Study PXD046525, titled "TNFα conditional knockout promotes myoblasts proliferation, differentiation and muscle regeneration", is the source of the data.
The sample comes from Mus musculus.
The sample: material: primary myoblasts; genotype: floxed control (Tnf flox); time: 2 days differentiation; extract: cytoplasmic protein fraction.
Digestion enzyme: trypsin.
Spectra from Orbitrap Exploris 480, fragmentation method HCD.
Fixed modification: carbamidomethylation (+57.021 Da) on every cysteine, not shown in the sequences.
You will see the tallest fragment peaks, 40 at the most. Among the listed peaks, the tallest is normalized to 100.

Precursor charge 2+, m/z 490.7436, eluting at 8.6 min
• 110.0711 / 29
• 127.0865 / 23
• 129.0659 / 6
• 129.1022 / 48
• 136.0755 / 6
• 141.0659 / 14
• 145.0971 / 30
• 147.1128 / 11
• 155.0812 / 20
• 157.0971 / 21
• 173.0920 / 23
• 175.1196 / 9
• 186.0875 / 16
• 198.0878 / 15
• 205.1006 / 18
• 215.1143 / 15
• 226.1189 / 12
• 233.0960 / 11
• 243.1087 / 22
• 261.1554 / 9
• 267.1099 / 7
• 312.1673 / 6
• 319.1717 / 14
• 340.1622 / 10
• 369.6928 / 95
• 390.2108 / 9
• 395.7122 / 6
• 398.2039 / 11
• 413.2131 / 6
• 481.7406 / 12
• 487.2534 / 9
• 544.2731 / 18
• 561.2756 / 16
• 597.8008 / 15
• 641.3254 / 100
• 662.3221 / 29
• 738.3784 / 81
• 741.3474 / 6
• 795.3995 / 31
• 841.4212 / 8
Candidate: GGAGPPGPEGGK
Probability correct: 0.99
Calculated monoisotopic mass: 979.4723 Da
Precursor mass error: +0.3 ppm
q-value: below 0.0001
Source protein: Collagen alpha-1(III) chain (Col3a1, P08121)
Location: 695-706
Precursor neutral mass: 979.473 Da
Annotation: y1 +K (147.1128); y3 +GG (261.1554); y5 +PE (487.2534); y6 +G (544.2731); y7 +P (641.3254); y8 +P (738.3784); y8^2 (369.6928); y9 +G (795.3995); y9^2 (398.2039); b3 +GGA (186.0875); b4 +G (243.1087); b5 +P (340.1622); y1-H2O (129.1022); a4 (215.1143); a5 (312.1673); parent-H2O^2 (481.7406); internal GP-CO (127.0865); internal GA (129.0659); internal GP (155.0812); internal AGP (226.1189)